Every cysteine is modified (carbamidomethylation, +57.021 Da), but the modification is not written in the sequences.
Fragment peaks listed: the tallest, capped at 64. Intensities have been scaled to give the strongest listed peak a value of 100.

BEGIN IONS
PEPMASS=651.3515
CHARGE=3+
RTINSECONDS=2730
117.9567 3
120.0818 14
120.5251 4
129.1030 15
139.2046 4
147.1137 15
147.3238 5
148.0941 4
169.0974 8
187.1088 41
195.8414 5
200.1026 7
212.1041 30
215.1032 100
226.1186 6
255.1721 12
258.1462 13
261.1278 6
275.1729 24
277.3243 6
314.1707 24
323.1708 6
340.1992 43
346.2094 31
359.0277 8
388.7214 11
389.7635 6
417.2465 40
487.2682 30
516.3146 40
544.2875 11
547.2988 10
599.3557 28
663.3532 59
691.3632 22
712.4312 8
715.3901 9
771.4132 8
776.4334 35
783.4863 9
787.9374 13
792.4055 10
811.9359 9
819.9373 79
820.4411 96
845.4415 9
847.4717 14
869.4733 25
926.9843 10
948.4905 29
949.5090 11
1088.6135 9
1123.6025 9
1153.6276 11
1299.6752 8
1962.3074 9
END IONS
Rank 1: VDVPNKFGFTALM(ox)VAAQK
Probability correct: 0.99
Not ruled out: n/a
PTMs: oxidation on M13
Molecular formula: C89H142N22O25S
Error: +4.6 ppm
Matched intensity: 79%
Bond coverage: 13 of 17
Protein's organism: Homo sapiens
Precursor neutral mass: 1951.033 Da
Stretches of unproven order: N5-K6, F7-T10
Labelled peaks: 120.0818: imm(F); 129.1030: y1-H2O; 147.1137: y1; 187.1088: a2; 200.1026: internal-AQ; 212.1041: internal-PN; 215.1032: b2; 258.1462: y2-NH3; 261.1278: internal-LM(ox); 275.1729: y2; 314.1707: b3; 340.1992: internal-PNK; 346.2094: y3; 388.7214: y7(2+); 417.2465: y4; 487.2682: internal-PNKF; 516.3146: y5; 544.2875: b10-H2O(2+); 599.3557: y6-CH4SO; 663.3532: y6; 771.4132: y14(2+); 776.4334: y7; 787.9374: y15-CH4SO(2+); 819.9373: y15(2+); 820.4411: y15(2+) isotope; 847.4717: y8; 869.4733: y16(2+); 926.9843: y17(2+); 1088.6135: y11-CH4SO; 1299.6752: y12

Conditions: The biological material was derived from Homo sapiens. Protein digestion was performed with trypsin. Fragmentation was carried out by HCD.